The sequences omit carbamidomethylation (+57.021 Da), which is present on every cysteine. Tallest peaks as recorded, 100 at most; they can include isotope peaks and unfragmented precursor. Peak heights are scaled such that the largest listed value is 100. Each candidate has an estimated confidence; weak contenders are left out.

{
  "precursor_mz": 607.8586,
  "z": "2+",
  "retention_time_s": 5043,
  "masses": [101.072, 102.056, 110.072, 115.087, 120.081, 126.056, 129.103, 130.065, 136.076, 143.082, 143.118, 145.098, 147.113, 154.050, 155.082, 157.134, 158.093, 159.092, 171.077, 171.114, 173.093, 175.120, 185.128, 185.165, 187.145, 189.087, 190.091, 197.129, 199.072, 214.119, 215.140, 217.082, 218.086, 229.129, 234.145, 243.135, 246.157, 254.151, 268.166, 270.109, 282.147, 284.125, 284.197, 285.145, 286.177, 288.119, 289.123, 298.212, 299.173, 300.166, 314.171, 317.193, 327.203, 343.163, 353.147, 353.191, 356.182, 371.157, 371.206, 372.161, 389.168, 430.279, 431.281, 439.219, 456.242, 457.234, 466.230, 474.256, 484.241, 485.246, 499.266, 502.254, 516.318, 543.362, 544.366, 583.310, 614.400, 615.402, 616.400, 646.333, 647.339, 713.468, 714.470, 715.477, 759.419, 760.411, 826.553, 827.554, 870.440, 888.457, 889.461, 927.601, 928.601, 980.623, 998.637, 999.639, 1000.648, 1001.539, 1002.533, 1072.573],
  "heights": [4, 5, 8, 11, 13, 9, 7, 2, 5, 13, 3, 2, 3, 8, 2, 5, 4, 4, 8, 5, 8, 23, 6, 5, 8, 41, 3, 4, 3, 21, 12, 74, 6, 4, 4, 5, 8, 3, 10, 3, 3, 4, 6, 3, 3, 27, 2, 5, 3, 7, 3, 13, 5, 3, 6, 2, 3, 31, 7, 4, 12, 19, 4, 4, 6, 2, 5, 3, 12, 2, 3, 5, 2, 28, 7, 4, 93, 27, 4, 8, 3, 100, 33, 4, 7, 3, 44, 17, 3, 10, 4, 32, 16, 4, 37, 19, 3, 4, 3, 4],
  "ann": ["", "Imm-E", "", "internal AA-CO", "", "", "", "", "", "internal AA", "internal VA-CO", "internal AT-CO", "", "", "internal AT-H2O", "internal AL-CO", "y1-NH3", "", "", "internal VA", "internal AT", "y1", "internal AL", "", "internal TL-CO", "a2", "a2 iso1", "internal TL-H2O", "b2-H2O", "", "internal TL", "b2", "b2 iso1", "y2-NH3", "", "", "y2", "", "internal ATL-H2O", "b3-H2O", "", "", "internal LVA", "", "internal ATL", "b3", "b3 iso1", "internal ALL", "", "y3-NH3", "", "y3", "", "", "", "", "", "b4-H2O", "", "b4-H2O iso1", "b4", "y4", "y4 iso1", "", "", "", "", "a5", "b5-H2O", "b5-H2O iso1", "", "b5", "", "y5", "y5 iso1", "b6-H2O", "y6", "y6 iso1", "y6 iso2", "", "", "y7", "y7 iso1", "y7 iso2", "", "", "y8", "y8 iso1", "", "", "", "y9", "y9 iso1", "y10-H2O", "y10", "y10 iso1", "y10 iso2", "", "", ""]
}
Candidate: SEATLVALLAAR
Reliability: 99%
Share of listed intensity explained: 80%; Bonds covered: 10 of 11

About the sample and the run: Organism of origin: Homo sapiens. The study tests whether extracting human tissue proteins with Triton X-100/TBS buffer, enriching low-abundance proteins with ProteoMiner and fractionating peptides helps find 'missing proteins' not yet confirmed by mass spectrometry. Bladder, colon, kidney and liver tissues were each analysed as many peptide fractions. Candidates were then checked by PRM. Sample details: material: kidney tissue; method: LC-MS/MS, Q Exactive HF. Fragmentation was done with HCD.